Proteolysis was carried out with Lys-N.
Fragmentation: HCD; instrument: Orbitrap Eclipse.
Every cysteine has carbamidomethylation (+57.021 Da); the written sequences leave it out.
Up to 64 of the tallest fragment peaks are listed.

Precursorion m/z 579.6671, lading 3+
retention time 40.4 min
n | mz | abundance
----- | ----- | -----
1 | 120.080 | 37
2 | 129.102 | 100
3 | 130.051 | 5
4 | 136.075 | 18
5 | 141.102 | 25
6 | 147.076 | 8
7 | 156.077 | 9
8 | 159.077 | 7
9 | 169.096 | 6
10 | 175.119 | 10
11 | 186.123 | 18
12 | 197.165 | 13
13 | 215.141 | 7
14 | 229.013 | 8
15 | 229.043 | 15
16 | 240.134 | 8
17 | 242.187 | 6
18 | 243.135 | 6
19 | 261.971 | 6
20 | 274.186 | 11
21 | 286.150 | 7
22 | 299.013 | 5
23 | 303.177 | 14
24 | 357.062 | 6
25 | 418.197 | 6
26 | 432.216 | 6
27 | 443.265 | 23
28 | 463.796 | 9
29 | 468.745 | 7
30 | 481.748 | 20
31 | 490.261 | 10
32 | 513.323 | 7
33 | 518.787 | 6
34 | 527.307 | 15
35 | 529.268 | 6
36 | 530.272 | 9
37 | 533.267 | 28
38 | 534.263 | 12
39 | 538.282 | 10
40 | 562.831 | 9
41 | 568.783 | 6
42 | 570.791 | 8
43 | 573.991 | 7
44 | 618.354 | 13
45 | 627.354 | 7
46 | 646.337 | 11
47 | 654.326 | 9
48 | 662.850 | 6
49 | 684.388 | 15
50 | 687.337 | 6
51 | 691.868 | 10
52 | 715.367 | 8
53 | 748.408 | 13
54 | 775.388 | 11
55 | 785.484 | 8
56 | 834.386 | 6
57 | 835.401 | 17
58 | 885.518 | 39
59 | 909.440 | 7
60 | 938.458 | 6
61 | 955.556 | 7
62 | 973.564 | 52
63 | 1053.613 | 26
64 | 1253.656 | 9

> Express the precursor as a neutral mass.
1735.979 Da, the result of (m/z minus 1.00728) times 3.

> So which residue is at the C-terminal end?
Arginine, R.

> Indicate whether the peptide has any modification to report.
No modification to report.

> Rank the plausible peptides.
KIIEEAPAPGIKSEVR
Confidence in the match: confident
Competing matches: -

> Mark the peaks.
175.119 y1 | 274.186 y2 | 490.261 y4 | 618.354 y5 | 885.518 y8 | 443.265 y8++ | 1053.613 y10 | 527.307 y10++ | 562.831 y11++ | 627.354 y12++ | 691.868 y13++ | 748.408 y14++ | 242.187 b2 | 684.388 b6 | 518.787 y10-NH3++ | 573.991 parent-NH3+++ | 240.134 int. APA